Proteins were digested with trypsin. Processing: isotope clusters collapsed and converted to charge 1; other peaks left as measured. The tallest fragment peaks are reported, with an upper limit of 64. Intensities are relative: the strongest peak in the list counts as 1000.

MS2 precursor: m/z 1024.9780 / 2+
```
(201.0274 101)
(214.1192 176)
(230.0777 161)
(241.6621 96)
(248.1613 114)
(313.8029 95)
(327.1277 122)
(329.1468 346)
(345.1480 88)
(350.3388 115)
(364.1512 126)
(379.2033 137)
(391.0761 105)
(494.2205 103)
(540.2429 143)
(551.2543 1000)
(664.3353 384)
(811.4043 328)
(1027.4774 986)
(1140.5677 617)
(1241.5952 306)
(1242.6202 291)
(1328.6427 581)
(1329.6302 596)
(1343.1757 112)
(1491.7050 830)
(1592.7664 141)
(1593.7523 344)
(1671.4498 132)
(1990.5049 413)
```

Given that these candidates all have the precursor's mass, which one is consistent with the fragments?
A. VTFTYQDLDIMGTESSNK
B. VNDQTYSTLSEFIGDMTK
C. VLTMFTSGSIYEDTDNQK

B, that is, VNDQTYSTLSEFIGDMTK. Per candidate, the matched b and y ions number 0 for A, 12 for B and 1 for C.

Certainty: 99%
Labelled peaks:
y2 248.1613
y3 379.2033
y5 551.2543
y6 664.3353
y7 811.4043
y9 1027.4774
y10 1140.5677
y12 1328.6427
y13 1491.7050
y14 1592.7664
b2 214.1192
b3 329.1468
b5-H2O 540.2429
internal-ND 230.0777
internal-SEF 364.1512